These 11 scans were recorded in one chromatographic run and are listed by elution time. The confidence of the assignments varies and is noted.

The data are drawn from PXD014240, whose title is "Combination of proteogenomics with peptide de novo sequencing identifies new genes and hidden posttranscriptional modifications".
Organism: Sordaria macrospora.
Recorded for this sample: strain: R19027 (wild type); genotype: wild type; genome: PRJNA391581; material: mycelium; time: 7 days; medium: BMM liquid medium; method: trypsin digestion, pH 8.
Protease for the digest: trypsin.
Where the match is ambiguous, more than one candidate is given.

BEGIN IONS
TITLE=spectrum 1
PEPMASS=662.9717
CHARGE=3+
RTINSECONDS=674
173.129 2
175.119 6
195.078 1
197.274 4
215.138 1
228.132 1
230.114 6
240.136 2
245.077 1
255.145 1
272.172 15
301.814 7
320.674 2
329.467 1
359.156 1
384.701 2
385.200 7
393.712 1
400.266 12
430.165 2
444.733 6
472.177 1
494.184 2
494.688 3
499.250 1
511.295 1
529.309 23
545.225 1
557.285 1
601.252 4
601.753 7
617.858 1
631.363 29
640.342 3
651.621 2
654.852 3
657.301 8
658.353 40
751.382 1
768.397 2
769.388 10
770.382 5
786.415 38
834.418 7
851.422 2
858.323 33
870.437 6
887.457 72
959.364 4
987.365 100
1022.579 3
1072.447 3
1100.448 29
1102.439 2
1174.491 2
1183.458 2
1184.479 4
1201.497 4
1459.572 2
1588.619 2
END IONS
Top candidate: SDADRDTD[Dehydrated]EITQEEKPR
Assignment confidence: speculative
Also possible: SDADRD[Dehydrated]TDEITQEEKPR - speculative; SD[Dehydrated]ADRDTDEITQEEKPR - speculative; SDAD[Dehydrated]RDTDEITQEEKPR - speculative
Same sequence; the site is what is uncertain.
Neutral mass: 1985.893 Da
Fragment matches (first sequence): 987.365 b9 | 887.457 y7 | 658.353 y5 | 786.415 y6 | 858.323 b8 | 1100.448 b10 | 529.309 y4 | 272.172 y2 | 400.266 y3 | 769.388 y6-NH3 | 657.301 p-NH3^3 | 385.200 y6-NH3^2 | 175.119 y1 | 230.114 internal TQ | 870.437 y7-NH3 | 1184.479 b11-NH3 | 959.364 a9 | 1201.497 b11 | 601.252 b11^2 | 1072.447 a10 | 640.342 y5-H2O | 320.674 y5-H2O^2 | 494.184 b9^2 | 768.397 y6-H2O | 384.701 y6-H2O^2 | 215.138 internal IT | 393.712 y6^2 | 359.156 internal TQE | 511.295 y4-H2O | 255.145 y2-NH3

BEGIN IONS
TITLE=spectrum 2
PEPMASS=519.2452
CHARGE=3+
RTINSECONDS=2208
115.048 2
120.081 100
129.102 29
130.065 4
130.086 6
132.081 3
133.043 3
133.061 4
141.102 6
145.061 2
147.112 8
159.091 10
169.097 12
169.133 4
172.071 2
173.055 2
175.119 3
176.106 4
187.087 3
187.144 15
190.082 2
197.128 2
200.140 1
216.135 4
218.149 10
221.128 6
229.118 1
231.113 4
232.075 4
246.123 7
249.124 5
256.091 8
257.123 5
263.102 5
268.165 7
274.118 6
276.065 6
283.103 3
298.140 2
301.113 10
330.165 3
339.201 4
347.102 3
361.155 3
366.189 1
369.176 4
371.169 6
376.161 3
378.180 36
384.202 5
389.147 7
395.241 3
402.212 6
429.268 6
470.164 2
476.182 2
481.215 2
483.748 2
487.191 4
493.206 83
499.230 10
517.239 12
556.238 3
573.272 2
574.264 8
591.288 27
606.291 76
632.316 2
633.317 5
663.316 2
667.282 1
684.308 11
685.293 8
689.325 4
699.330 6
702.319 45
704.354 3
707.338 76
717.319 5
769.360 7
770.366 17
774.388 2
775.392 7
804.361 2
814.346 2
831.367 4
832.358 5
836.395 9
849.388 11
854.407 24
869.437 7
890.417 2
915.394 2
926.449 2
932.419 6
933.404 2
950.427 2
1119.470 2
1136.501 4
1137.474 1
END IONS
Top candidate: KSWN[Deamidated]GQFTIDC[Carbamidomethyl]AK
Assignment confidence: firm
PTMs: deamidation on N4 and carbamidomethylation on C11
Backbone bonds with an ion: 11 of 12
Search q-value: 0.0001
Neutral mass: 1554.714 Da
Residues whose order the peaks leave open: K1-S2
Fragment matches: 120.081 F immonium | 493.206 y4 | 606.291 y5 | 707.338 y6 | 702.319 b6 | 378.180 y3 | 129.102 y1-H2O | 854.407 y7 | 517.239 b4 | 684.308 b6-H2O | 849.388 b7 | 218.149 y2 | 301.113 internal N[Deamidated]GQ | 499.230 b4-H2O | 159.091 W immonium | 836.395 y7-H2O | 574.264 b5 | 685.293 b6-NH3 | 147.112 y1 | 389.147 internal SWN[Deamidated] | 246.123 internal SW-CO | 221.128 internal FT-CO | 274.118 internal SW | 932.419 b8-H2O | 130.086 y1-NH3 | 402.212 b3 | 276.065 internal DC[Carbamidomethyl] | 249.124 internal FT | 832.358 b7-NH3 | 384.202 b3-H2O | 216.135 b2 | 231.113 internal FT-H2O | 689.325 y6-H2O | 487.191 internal WN[Deamidated]GQ | 1136.501 y10-H2O | 232.075 internal C[Carbamidomethyl]A | 347.102 internal DC[Carbamidomethyl]A | 133.043 C(cam) immonium | 330.165 internal TID | 361.155 y3-NH3 | 950.427 b8 | 476.182 y4-NH3 | 933.404 b8-NH3 | 173.055 internal N[Deamidated]G | 145.061 internal N[Deamidated]G-CO | 229.118 internal ID | 200.140 y2-H2O

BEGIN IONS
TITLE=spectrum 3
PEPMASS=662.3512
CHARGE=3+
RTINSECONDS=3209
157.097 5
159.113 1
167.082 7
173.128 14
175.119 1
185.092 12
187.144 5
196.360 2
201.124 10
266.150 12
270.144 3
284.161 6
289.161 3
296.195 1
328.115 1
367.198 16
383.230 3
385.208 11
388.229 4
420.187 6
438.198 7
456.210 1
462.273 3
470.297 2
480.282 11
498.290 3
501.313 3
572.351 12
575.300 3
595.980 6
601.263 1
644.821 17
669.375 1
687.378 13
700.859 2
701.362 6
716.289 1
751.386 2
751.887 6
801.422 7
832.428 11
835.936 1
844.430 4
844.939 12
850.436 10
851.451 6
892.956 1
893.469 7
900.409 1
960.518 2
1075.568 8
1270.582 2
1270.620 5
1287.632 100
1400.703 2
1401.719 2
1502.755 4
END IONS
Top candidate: unidentified
Neutral mass: 1984.032 Da

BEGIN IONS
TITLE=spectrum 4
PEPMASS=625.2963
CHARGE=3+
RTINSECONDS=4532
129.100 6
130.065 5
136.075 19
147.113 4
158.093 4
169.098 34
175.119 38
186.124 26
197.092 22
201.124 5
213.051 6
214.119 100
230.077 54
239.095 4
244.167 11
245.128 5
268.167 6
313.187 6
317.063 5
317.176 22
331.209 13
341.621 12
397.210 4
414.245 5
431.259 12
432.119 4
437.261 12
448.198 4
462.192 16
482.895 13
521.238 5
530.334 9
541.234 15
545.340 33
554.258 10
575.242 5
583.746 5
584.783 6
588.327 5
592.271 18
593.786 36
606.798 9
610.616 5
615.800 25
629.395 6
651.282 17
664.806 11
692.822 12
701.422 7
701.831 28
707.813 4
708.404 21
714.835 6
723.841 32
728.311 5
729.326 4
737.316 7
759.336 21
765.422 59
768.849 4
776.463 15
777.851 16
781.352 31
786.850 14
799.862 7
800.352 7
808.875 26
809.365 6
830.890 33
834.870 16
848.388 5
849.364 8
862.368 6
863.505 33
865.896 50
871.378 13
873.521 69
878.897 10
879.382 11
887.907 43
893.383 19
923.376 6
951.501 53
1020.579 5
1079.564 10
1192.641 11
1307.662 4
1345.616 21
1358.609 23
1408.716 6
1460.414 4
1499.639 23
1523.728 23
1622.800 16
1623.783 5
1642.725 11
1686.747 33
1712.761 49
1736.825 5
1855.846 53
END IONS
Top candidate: VNVDTDLQWGYLTGVR with a calcium ion in place of two protons (+37.947 Da) (unlocalised)
Assignment confidence: good
Neutral mass: 1872.867 Da
Fragment matches: 214.119 b2 | 765.422 y7 | 951.501 y8 | 887.907 y15^2 | 175.119 y1 | 545.340 y5 | 830.890 y14^2 | 723.841 y12^2 | 781.352 y13^2 | 186.124 a2 | 197.092 b2-NH3 | 1345.616 y11 | 708.404 y6 | 136.075 Y immonium | 592.271 y15^3 | 331.209 y3 | 1192.641 y10 | 664.806 y11-NH3^2 | 878.897 y15-H2O^2 | 1079.564 y9 | 554.258 y14^3 | 313.187 b3 | 714.835 y12-H2O^2 | 923.376 b8 | 414.245 y4-H2O | 521.238 y13^3 | 158.093 y1-NH3

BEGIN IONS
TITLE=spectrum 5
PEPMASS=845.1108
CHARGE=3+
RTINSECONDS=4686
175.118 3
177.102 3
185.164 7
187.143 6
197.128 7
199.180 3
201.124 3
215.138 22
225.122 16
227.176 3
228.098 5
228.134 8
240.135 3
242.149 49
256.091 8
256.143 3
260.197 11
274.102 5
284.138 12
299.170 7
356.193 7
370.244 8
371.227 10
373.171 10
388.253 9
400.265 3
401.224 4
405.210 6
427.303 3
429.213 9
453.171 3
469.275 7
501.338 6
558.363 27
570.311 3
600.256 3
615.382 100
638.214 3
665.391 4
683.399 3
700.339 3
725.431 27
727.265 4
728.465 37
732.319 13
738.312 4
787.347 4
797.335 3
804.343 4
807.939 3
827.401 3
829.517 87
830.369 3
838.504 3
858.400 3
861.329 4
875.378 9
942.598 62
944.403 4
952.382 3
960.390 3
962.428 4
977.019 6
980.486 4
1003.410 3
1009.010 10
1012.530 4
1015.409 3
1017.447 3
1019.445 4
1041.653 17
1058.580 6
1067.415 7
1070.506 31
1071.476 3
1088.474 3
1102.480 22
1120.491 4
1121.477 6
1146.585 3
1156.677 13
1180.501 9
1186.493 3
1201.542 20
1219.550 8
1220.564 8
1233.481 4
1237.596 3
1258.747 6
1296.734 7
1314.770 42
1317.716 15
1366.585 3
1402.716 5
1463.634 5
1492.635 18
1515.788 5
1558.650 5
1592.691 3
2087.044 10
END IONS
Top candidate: IQYGD[Dehydrated]GSTASGTVGTDVITLGGLQIK
Assignment confidence: tentative
Also possible: IQYGDGSTAS[Dehydrated]GTVGTDVITLGGLQIK - speculative; IQYGDGS[Dehydrated]TASGTVGTDVITLGGLQIK - speculative; IQYGDGST[Dehydrated]ASGTVGTDVITLGGLQIK - speculative
Same sequence; the site is what is uncertain.
Neutral mass: 2532.311 Da
Fragment matches (first sequence): 615.382 y6 | 829.517 y8 | 942.598 y9 | 242.149 b2 | 1314.770 y13 | 728.465 y7 | 558.363 y5 | 1102.480 b12-H2O | 215.138 internal IT | 1201.542 b13-H2O | 1492.635 b16 | 1041.653 y10 | 225.122 b2-NH3 | 1156.677 y11 | 260.197 y2 | 371.227 y3-NH3 | 373.171 internal VGTD | 875.378 b9 | 388.253 y3 | 1220.564 b13+i | 228.134 internal LGG | 370.244 y3-H2O | 256.091 internal GTD-H2O | 1219.550 b13 | 356.193 internal GGLQ | 1296.734 y13-H2O | 299.170 internal GLQ | 197.128 internal IT-H2O | 187.143 internal IT-CO | 501.338 y4 | 405.210 b3 | 274.102 internal GTD | 944.403 b10-H2O | 1120.491 b12 | 962.428 b10 | 1019.445 b11 | 804.343 b8 | 201.124 internal TV | 1146.585 y24^2

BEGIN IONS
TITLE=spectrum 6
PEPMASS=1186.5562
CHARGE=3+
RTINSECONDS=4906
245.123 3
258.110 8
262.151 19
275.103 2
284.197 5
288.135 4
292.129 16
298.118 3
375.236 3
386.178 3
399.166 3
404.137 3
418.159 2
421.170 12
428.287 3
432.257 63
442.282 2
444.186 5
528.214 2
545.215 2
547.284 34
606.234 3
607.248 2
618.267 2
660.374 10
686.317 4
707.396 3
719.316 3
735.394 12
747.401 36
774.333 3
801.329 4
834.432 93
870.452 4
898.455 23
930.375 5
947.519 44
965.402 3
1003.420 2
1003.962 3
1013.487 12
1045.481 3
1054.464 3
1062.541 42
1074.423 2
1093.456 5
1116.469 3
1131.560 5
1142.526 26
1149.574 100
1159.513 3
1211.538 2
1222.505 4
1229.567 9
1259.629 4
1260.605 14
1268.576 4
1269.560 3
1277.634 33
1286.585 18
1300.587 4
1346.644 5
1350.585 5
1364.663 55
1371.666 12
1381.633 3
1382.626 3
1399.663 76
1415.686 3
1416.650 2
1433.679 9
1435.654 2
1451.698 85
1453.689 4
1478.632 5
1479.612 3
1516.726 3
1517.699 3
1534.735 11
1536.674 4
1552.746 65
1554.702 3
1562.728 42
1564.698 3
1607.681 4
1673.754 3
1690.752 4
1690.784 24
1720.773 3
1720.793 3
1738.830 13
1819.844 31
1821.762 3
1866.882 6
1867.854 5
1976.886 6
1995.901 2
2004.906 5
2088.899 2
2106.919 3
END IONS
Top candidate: VIAWQHYN[Deamidated]ESGIYQEWTSSQSDISSIDGLSR
Assignment confidence: firm
PTMs: deamidation on N8
Backbone bonds with an ion: 25 of 30
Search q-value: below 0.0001
Neutral mass: 3556.647 Da
Residues whose order the peaks leave open: V1-A3, W4-H6, S30-R31
Fragment matches: 1149.574 y11 | 834.432 y8 | 1451.698 y14 | 1399.663 b12 | 1552.746 y15 | 432.257 y4 | 1364.663 y13 | 947.519 y9 | 1562.728 b13 | 1062.541 y10 | 747.401 y7 | 547.284 y5 | 1277.634 y12 | 1819.844 b15 | 1142.526 b9 | 1690.784 b14 | 898.455 b7 | 262.151 y2 | 1286.585 b11 | 292.129 internal YQ | 1260.605 y12-NH3 | 1738.830 y16 | 421.170 internal YQE | 1013.487 b8 | 1371.666 a12 | 735.394 b6 | 1534.735 y15-H2O | 660.374 y6 | 1433.679 y14-H2O | 1229.567 b10 | 258.110 internal QE | 1867.854 y17 | 284.197 b3 | 1346.644 y13-H2O | 444.186 internal QEW | 1131.560 y11-H2O | 288.135 internal WT | 1259.629 y12-H2O | 1268.576 b11-H2O | 375.236 y3 | 1673.754 b14-NH3 | 1554.702 b27-H2O^2 | 1382.626 b12-NH3 | 245.123 y2-NH3 | 1269.560 b11-NH3 | 707.396 a6 | 607.248 internal YQEW | 1211.538 b10-H2O | 418.159 internal SQSD

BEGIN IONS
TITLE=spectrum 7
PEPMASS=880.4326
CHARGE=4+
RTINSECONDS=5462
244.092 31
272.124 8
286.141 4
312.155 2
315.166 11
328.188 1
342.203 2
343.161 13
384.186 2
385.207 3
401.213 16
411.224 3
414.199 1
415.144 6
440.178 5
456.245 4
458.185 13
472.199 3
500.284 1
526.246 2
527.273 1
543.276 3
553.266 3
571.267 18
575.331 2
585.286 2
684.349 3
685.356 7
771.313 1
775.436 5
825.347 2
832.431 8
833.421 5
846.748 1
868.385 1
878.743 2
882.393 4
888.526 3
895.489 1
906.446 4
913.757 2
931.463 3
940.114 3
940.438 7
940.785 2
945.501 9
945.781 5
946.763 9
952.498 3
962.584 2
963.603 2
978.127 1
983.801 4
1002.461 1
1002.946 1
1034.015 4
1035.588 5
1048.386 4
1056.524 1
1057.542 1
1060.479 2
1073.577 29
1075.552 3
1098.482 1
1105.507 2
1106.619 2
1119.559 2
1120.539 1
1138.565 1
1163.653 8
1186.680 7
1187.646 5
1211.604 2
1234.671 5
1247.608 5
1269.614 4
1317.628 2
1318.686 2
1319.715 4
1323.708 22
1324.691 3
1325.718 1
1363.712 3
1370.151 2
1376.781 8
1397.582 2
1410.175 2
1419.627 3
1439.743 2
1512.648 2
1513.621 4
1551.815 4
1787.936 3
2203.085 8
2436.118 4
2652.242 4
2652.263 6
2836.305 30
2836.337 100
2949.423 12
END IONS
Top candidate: DAGVDIIPSN[Deamidated]DFAHYDHVLDHIQLFNAVPER
Assignment confidence: tentative
Also possible: DAGVDIIPSNDFAHYDHVLDHIQLFNAVPER via the M+1 peak - speculative
Either deamidation, or the instrument picked a heavier isotope.
Neutral mass: 3517.701 Da
Fragment matches (first sequence): 244.092 b3 | 1073.577 y9 | 1323.708 y11 | 571.267 b6 | 401.213 y3 | 458.185 b5 | 343.161 b4 | 315.166 a4 | 945.501 y8 | 272.124 internal GVD | 2203.085 y18 | 832.431 y7 | 685.356 y6 | 415.144 internal PSN[Deamidated]D | 440.178 b5-H2O | 945.781 y24^3 | 1551.815 y13 | 553.266 b6-H2O | 1787.936 y15 | 684.349 b7 | 385.207 internal GVDI | 543.276 a6 | 384.186 y3-NH3 | 1317.628 y22-NH3^2 | 1098.482 b11 | 1056.524 y9-NH3 | 500.284 y4

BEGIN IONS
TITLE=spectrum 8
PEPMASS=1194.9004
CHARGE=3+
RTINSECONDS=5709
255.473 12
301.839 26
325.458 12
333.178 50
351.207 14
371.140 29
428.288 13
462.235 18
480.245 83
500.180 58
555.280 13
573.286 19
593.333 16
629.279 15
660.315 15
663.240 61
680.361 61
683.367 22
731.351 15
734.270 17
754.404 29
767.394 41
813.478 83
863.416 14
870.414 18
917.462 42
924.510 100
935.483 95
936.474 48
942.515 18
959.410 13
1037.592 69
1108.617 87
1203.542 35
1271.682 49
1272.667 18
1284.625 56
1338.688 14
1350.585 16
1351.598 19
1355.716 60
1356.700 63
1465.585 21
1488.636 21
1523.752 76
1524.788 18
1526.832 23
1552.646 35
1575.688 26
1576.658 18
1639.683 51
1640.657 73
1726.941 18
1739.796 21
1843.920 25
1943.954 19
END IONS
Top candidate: KASEGPLAGILAYTEDEVVSSDM[Oxidation]N[Ammonia-loss]GNPASSIFDAK
Assignment confidence: speculative
Also possible: KASEGPLAGILAYTEDEVVSSDM[Oxidation]NGN[Ammonia-loss]PASSIFDAK - speculative
Same sequence; the site is what is uncertain.
Neutral mass: 3581.679 Da
Fragment matches (first sequence): 924.510 b10 | 935.483 y9 | 1108.617 b12 | 480.245 y4 | 1037.592 b11 | 680.361 y6 | 1355.716 b14-NH3 | 1639.683 y16 | 333.178 y3 | 1271.682 b13 | 917.462 y9-H2O | 767.394 y7 | 1552.646 y15 | 1203.542 y12 | 754.404 b8 | 1575.688 y31-NH3^2 | 683.367 b7 | 1351.598 y13+i | 1943.954 b19 | 462.235 y4-H2O | 593.333 y5 | 1350.585 y13

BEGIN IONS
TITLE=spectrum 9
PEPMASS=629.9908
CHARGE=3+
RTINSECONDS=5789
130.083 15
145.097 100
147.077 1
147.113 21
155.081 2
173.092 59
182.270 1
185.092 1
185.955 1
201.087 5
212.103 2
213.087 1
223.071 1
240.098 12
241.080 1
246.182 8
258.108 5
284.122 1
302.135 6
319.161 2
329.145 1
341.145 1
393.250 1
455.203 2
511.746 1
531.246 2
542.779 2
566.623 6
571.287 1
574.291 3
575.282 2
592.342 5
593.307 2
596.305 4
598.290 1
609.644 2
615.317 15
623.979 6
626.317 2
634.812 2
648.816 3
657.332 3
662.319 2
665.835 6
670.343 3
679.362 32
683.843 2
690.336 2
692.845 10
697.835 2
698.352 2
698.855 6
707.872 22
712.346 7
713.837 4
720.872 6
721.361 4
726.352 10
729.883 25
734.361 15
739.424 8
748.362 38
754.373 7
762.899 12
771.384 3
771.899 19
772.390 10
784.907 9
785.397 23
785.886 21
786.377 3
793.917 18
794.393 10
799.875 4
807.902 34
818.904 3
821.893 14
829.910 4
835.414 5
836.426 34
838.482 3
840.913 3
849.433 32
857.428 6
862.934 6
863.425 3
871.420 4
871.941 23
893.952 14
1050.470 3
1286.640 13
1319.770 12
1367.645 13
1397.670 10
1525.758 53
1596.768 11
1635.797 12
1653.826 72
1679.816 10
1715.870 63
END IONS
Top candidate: not identified
Neutral mass: 1886.951 Da

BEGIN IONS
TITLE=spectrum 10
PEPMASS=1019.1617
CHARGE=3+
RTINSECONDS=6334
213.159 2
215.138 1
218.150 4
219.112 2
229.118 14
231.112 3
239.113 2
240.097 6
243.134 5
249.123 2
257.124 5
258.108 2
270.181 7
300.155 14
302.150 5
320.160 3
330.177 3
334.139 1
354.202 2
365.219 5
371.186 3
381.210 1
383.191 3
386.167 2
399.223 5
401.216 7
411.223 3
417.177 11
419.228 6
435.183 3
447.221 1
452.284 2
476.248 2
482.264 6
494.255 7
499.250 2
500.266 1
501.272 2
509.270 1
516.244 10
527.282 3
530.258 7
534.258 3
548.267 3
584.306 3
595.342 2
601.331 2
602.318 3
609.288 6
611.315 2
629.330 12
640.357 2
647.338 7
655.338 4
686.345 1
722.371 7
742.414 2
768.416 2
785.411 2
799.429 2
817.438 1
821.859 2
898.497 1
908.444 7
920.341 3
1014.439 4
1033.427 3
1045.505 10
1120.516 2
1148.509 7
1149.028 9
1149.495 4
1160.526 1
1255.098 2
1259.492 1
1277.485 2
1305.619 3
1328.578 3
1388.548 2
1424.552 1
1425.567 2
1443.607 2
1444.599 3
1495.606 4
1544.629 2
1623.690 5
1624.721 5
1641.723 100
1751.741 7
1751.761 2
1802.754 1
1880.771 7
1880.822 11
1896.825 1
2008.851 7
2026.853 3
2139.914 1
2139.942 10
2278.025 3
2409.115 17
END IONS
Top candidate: LDAFTVIGVLEQQPTD[Dehydrated]GEDHWLDEFAK
Assignment confidence: tentative
Also possible: LDAFTVIGVLEQQPTDGE[Dehydrated]DHWLDEFAK - speculative; LDAFTVIGVLEQQPTDGED[Dehydrated]HWLDEFAK - speculative
Same sequence; the site is what is uncertain.
Neutral mass: 3054.463 Da
Fragment matches (first sequence): 1641.723 y14 | 2409.115 y21 | 229.118 b2 | 300.155 b3 | 629.330 b6-H2O | 1880.822 y16-NH3 | 1045.505 y8 | 2139.942 y18 | 908.444 y7 | 494.255 y4 | 1148.509 y20^2 | 530.258 b5-H2O | 647.338 b6 | 270.181 internal VIG | 722.371 y6 | 2008.851 y17-H2O | 419.228 a4 | 609.288 y5 | 240.097 internal EQ-H2O | 302.150 internal AFT-H2O | 365.219 y3 | 1623.690 y14-H2O | 243.134 internal LE | 1624.721 y14-NH3 | 399.223 internal GVLE | 257.124 internal QQ | 218.150 y2 | 1328.578 y11-H2O | 1444.599 y12+i | 435.183 internal DAFT | 231.112 internal FT-H2O | 320.160 internal AFT | 2278.025 y20-H2O | 2026.853 y17 | 548.267 b5 | 1544.629 y13 | 249.123 internal FT | 1751.761 y15-H2O | 1443.607 y12 | 799.429 b8-H2O | 219.112 internal AF | 258.108 internal EQ | 213.159 internal VI | 742.414 b7-H2O | 476.248 y4-H2O | 499.250 internal LEQQ | 386.167 internal EQQ | 215.138 internal LE-CO | 817.438 b8 | 1160.526 y9 | 447.221 b4 | 334.139 internal DAF | 898.497 b9-H2O

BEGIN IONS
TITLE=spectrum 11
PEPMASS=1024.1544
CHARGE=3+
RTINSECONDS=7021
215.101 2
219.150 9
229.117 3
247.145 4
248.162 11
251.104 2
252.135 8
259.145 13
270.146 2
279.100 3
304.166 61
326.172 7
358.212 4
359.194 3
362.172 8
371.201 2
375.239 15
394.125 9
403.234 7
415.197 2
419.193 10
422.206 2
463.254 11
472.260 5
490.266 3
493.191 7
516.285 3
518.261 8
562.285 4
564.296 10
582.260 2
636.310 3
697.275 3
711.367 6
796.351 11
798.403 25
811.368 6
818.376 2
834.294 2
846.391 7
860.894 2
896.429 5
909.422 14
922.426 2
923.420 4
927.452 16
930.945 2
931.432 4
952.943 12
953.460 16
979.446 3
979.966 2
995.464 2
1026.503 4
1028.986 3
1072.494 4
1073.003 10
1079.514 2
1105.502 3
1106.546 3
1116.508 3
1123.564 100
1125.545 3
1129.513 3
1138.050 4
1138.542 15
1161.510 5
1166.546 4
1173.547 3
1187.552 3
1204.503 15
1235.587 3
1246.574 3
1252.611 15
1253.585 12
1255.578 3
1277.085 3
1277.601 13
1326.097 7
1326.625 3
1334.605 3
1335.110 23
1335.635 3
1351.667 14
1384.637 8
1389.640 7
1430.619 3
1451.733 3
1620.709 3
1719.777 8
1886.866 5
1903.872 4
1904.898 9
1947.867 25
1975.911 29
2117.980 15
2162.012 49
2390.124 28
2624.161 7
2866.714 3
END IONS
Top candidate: no reliable match
Neutral mass: 3069.441 Da